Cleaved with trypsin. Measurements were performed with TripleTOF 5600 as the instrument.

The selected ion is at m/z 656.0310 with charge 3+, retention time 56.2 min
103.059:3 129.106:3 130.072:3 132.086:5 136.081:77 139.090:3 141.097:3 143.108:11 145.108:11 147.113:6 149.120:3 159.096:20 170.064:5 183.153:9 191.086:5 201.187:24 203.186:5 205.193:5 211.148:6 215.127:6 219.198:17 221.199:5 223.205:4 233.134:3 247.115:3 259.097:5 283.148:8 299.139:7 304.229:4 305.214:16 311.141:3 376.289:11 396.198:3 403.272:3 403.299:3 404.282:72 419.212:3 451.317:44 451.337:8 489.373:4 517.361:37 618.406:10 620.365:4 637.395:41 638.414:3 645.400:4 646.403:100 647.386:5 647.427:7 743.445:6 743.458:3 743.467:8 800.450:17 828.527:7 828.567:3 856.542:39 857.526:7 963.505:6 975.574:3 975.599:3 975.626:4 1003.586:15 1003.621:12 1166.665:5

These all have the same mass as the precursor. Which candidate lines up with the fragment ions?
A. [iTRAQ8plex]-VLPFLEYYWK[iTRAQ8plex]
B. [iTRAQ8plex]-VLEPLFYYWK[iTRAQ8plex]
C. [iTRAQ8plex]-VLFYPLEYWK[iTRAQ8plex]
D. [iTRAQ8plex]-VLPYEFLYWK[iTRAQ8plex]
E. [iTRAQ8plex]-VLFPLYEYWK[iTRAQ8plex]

Answer: B

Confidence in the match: 0.99
Explained peaks:
- intact tag, 305.214
- a1, 376.289
- b1, 404.282
- y1, 451.317
- a2, 489.373
- b2, 517.361
- a3, 618.406
- y2-NH3, 620.365
- y2, 637.395
- b3, 646.403
- b4, 743.458
- y3, 800.450
- b5, 856.542
- y4, 963.505
- b6, 1003.621
- b7, 1166.665